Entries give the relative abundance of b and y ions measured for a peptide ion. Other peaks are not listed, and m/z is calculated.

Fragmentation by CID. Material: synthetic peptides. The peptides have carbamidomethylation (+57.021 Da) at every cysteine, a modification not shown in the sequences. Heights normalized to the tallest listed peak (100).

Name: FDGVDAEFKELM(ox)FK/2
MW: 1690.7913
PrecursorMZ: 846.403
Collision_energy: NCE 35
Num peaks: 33
263.103 6 b2
294.181 12 y2
320.124 14 b3
419.193 7 b4
441.217 15 y3
505.235 1 b9++
534.219 20 b5
544.278 1 y8++
554.301 26 y4
569.756 2 b10++
579.797 8 y9++
605.257 15 b6
626.298 1 b11++
637.310 11 y10++
699.816 2 b12++
715.355 100 y12++
734.299 15 b7
772.869 18 y13++
773.350 18 b13++
811.438 34 y6
881.368 11 b8
958.507 65 y7
1009.463 6 b9
1087.549 39 y8
1138.505 22 b10
1158.586 58 y9
1251.589 19 b11
1273.613 53 y10
1372.682 1 y11
1398.625 14 b12
1429.703 3 y12
1544.730 1 y13
1545.693 6 b13

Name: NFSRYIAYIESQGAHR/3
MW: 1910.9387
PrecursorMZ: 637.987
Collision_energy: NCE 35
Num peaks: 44
253.130 2 b4++
262.119 4 b2
284.651 1 y5++
312.178 19 y2
328.167 12 y6++
334.661 1 b5++
349.151 1 b3
383.215 20 y3
391.203 5 b6++
392.688 14 y7++
426.722 9 b7++
440.236 66 y4
449.230 20 y8++
505.252 7 b4
508.253 31 b8++
530.762 28 y9++
564.795 14 b9++
566.281 14 y10++
568.295 35 y5
629.317 90 b10++
655.327 78 y6
668.315 7 b5
672.833 5 b11++
704.354 4 y12++
736.862 2 b12++
765.373 16 b13++
781.399 19 b6
782.405 13 y13++
784.370 100 y7
800.891 5 b14++
825.921 17 y14++
852.436 69 b7
869.421 43 b15++
897.454 29 y8
899.455 13 y15++
1015.500 96 b8
1060.517 9 y9
1128.584 24 b9
1131.554 4 y10
1244.638 1 y11
1257.626 9 b10
1344.658 3 b11
1407.702 1 y12
1600.775 2 b14

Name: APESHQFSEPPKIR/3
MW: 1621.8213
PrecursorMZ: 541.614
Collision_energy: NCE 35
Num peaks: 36
169.097 6 b2
175.119 5 y1
257.179 5 y4++
288.203 5 y2
298.140 5 b3
305.705 88 y5++
325.648 3 b6++
370.227 4 y6++
385.172 8 b4
399.182 7 b7++
413.743 6 y7++
416.298 7 y3
442.698 14 b8++
487.277 14 y8++
507.220 18 b9++
513.351 56 y4
522.231 21 b5
551.306 5 y9++
555.746 2 b10++
604.273 1 b11++
610.404 76 y5
619.836 15 y10++
650.289 8 b6
663.352 68 y11++
668.320 5 b12++
724.862 7 b13++
727.873 100 y12++
739.446 12 y6
776.399 20 y13++
797.358 7 b7
826.478 10 y7
884.390 3 b8
973.547 5 y8
1013.432 23 b9
1101.605 1 y9
1110.485 1 b10

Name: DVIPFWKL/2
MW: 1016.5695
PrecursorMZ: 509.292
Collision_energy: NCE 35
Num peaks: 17
215.103 18 b2
260.197 6 y2
297.176 1 y4++
328.187 28 b3
345.702 8 y5++
402.244 59 y6++
425.239 3 b4
443.745 40 b7++
446.276 5 y3
451.779 14 y7++
572.308 3 b5
593.345 3 y4
690.397 100 y5
758.387 12 b6
803.481 25 y6
886.482 16 b7
902.550 1 y7

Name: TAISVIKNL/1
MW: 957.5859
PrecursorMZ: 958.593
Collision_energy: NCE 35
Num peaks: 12
286.176 1 b3
373.208 1 b4
374.240 18 y3
472.277 24 b5
487.324 21 y4
585.361 29 b6
586.392 5 y5
673.424 14 y6
713.456 11 b7
786.508 7 y7
827.499 100 b8
857.545 1 y8

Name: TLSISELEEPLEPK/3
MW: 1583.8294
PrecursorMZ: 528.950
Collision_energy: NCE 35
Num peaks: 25
187.108 4 y3++
215.139 7 b2
244.166 17 y2
292.176 23 y5++
302.171 1 b3
356.697 5 y6++
373.208 4 y3
415.255 6 b4
421.219 7 y7++
477.761 8 y8++
486.292 6 y4
502.287 27 b5
542.282 1 y9++
583.345 41 y5
585.798 3 y10++
631.330 8 b6
642.340 2 y11++
685.856 100 y12++
712.388 18 y6
742.398 2 y13++
744.414 6 b7
841.430 6 y7
873.456 6 b8
954.514 1 y8
1002.499 5 b9

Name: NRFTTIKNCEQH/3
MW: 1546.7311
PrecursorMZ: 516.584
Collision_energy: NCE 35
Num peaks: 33
156.077 18 y1
207.093 1 y3++
260.137 1 b4++
271.151 6 b2
284.135 7 y2
287.108 2 y4++
310.661 1 b5++
344.129 10 y5++
367.203 1 b6++
408.177 23 y6++
413.178 5 y3
418.220 7 b3
431.251 2 b7++
464.719 7 y7++
488.272 15 b8++
519.267 2 b4
565.767 2 y9++
568.287 5 b9++
573.209 17 y4
620.315 36 b5
632.809 21 b10++
639.301 4 y10++
687.252 68 y5
696.838 55 b11++
717.351 2 y11++
733.399 100 b6
815.346 16 y6
861.494 17 b7
928.431 1 y7
975.537 2 b8
1029.478 1 y8
1135.568 1 b9
1264.610 1 b10

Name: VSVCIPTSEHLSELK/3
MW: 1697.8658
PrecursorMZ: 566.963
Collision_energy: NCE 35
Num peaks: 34
187.108 4 b2
195.123 1 y3++
238.639 1 y4++
260.197 11 y2
286.176 1 b3
295.181 1 y5++
363.711 1 y6++
389.239 1 y3
428.232 2 y7++
446.207 3 b4
476.271 2 y4
522.272 3 y9++
555.766 1 b10++
559.291 1 b5
570.798 14 y10++
589.356 2 y5
612.308 1 b11++
655.824 2 b12++
656.344 1 b6
720.345 7 b13++
726.414 3 y6
756.890 100 y13++
757.391 100 b7
776.887 2 b14++
844.423 1 b8
855.457 1 y7
942.489 2 y8
973.466 1 b9
1043.537 1 y9
1110.525 1 b10
1140.589 14 y10
1223.609 1 b11
1253.674 1 y11
1552.768 1 b14